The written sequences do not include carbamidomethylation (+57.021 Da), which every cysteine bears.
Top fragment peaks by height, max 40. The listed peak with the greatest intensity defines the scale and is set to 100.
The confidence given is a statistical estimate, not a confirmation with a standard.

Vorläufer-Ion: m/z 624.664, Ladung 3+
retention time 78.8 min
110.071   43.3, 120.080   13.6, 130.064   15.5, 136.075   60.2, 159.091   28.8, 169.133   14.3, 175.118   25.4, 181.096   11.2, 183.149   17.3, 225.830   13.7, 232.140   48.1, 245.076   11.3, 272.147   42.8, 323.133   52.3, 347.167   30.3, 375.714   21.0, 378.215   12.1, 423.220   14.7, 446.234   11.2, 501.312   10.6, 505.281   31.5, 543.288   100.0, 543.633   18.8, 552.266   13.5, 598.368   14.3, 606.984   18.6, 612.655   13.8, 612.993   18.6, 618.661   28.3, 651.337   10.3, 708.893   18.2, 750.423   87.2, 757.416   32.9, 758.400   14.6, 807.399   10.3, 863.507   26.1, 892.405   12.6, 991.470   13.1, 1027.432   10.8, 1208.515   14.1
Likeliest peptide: no confident match
Measured neutral mass: 1870.970 Da

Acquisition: Sample from Homo sapiens. Enzyme: trypsin. Data were collected with HCD fragmentation on Q Exactive.